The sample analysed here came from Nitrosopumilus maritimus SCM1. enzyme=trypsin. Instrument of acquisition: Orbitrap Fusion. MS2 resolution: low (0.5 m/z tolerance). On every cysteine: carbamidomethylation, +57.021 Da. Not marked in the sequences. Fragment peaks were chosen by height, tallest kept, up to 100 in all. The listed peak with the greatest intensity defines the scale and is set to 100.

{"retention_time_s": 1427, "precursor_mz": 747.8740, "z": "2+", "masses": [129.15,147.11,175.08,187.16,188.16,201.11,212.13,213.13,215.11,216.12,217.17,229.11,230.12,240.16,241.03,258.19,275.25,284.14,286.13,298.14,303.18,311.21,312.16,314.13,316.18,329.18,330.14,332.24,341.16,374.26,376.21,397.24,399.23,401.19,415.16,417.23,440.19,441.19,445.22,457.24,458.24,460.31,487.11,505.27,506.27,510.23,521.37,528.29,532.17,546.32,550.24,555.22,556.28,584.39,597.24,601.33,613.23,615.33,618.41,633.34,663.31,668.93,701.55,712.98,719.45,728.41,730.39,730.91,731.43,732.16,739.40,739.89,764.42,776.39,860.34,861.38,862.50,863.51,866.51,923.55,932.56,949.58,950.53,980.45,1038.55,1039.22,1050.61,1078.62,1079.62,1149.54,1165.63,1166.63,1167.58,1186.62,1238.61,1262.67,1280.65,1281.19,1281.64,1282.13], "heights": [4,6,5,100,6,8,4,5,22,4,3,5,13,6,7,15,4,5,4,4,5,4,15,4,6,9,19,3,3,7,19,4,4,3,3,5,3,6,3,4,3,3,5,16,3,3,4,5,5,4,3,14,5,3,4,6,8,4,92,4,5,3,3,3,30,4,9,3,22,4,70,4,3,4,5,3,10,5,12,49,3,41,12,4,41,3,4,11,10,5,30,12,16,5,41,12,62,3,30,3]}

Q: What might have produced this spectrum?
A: TLDSESMILETQK
Confidence in the match: almost certain, 99%

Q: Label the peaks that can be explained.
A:
- y1-18, 129.15
- y1, 147.11
- a2, 187.16
- b2, 215.11
- y2-17, 258.19
- y2, 275.25
- b3-18, 312.16
- b3, 330.14
- y3, 376.21
- b4-18, 399.23
- b4, 417.23
- y4, 505.27
- y4 isotope, 506.27
- b5-18, 528.29
- b5, 546.32
- y5-17, 601.33
- b6-18, 615.33
- y5, 618.41
- b6, 633.34
- y6, 731.43
- b7, 764.42
- y7, 862.50
- y7 isotope, 863.51
- y8-17, 932.56
- y8, 949.58
- y8 isotope, 950.53
- y9, 1078.62
- y10, 1165.63
- y10 isotope, 1166.63
- y11-18, 1262.67
- y11, 1280.65

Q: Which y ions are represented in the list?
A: y1, y2, y3, y4, y5, y6, y7, y8, y9, y10 and y11.

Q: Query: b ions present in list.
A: b2, b3, b4, b5, b6 and b7.

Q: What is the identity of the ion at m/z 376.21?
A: Assignment for m/z 376.21: y3, i.e. the last 3 residues (TQK), charge 1+.